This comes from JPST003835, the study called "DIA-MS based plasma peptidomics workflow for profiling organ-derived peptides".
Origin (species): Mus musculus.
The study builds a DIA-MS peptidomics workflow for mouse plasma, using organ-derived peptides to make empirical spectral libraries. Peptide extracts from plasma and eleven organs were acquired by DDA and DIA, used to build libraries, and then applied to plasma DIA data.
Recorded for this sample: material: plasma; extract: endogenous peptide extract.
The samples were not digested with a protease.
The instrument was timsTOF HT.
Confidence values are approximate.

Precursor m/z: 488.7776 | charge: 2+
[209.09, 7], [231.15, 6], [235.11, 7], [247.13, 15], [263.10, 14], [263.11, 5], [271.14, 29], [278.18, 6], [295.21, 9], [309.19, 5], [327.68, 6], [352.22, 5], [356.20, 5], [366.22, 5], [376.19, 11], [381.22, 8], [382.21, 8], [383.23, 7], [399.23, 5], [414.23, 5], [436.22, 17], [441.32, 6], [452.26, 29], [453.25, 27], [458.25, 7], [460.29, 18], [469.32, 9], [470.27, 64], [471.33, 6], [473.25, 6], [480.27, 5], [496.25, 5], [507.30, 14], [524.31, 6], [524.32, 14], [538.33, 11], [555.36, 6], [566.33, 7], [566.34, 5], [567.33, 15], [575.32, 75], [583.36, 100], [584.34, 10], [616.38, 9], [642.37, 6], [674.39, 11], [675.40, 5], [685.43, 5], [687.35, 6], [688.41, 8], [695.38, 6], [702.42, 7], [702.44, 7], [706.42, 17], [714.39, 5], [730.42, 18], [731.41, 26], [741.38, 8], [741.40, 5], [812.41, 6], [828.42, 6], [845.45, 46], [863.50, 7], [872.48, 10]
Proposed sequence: NGVKAIFDL (prob. 99%)
PTMs: none; Formula: C45H73N11O13; Calculated monoisotopic mass: 975.5389 Da; Error: +1.8 ppm; Intensity explained: 52%; Bond coverage: 6 of 8; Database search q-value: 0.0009; Protein match: Alpha-tocopherol transfer protein (Ttpa, Q8BWP5); Protein positions: 152-160; Taxon: Mus musculus; Neutral mass: 975.541 Da; Order not fixed by the main ion series: N1-V3
Assignments:
235.11 → int FD-CO
247.13 → y2
263.10 → int FD
271.14 → b3
376.19 → y3-H2O
381.22 → b4-H2O
382.21 → b4-NH3
399.23 → b4
452.26 → b5-H2O
453.25 → b5-NH3
460.29 → int KAIF
470.27 → b5
480.27 → parent-NH3²⁺
555.36 → a6
566.33 → b6-NH3
583.36 → b6
688.41 → y6-H2O
706.42 → y6
730.42 → b7
828.42 → b8-NH3
845.45 → b8